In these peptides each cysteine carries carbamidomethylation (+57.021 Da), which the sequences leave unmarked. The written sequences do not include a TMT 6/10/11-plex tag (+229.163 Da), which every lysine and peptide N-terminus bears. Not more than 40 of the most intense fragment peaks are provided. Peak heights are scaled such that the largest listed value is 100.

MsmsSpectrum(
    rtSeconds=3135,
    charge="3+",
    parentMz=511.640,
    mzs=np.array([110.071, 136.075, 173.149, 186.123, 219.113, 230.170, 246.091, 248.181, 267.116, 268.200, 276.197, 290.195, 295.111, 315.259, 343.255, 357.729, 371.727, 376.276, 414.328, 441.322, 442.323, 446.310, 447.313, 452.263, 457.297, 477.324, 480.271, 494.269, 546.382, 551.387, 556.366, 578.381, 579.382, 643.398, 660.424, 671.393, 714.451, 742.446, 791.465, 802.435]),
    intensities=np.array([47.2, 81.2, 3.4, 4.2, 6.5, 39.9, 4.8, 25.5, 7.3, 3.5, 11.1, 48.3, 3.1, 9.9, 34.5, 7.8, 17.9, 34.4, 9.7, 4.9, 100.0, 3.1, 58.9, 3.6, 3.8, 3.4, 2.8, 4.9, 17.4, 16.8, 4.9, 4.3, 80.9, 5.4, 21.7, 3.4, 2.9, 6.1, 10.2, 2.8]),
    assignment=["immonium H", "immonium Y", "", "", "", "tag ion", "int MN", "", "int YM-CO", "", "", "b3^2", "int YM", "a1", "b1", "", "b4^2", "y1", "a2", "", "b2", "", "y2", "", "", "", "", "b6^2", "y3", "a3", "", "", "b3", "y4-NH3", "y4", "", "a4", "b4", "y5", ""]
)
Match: LVHYMNVAK (almost certain)
Modified residues: only the fixed ones
Molecular formula: C65[13C]8H119N15[15N]2O16S
Monoisotopic mass: 1531.8951 Da
Bond coverage: 8 of 8
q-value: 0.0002
Taxon: Homo sapiens
Precursor neutral mass: 1531.898 Da
Residues whose order the peaks leave open: none

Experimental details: Origin (species): Homo sapiens. Sample details: material: lower extremity artery. Proteolysis: trypsin. Tandem mass spectra were obtained on TripleTOF 5600 by means of HCD fragmentation.